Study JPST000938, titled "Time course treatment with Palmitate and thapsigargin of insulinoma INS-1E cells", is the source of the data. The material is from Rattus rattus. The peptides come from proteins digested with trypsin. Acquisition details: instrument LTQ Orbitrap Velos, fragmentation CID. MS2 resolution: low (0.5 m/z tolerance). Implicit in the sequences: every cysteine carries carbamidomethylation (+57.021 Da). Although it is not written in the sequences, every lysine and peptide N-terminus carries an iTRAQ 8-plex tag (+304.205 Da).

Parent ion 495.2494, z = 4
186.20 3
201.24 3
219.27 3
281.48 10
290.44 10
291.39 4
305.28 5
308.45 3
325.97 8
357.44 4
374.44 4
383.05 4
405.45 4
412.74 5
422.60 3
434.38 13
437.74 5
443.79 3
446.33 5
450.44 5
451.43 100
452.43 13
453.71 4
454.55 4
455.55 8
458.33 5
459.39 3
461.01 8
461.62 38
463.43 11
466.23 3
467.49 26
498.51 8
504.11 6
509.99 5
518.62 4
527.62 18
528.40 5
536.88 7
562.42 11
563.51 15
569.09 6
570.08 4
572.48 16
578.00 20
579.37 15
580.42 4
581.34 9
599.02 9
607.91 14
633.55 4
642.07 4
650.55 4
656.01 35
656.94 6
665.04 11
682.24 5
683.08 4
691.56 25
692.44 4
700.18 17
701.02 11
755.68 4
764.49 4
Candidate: EM[Oxidation]DQTM[Oxidation]AANAQK
Confidence: 0.99
Could also be: none close
Monoisotopic mass: 1976.9757 Da
Precursor error: -3.6 ppm
Matched intensity: 57%
Backbone bonds with an ion: 9 of 11
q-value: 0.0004
From protein: UMP-CMP kinase (Cmpk1, Q4KM73)
Measured neutral mass: 1976.968 Da
Residues whose order the peaks leave open: E1-M2, M6-A7
Ion assignments: 451.43: y1 | 579.37: y2 | 290.44: y2(2+) | 650.55: y3 | 325.97: y3(2+) | 527.62: y7(2+) | 578.00: y8(2+) | 642.07: y9(2+) | 581.34: b2 | 463.43: b5(2+) | 572.48: b7(2+) | 607.91: b8(2+) | 665.04: b9(2+) | 562.42: y2-NH3 | 599.02: b8-H2O(2+) | 656.01: b9-H2O(2+) | 691.56: b10-H2O(2+) | 434.38: b1 or y1-NH3 | 563.51: b7-H2O(2+) or b2-H2O | 452.43: y1 iso1 | 580.42: y2 iso1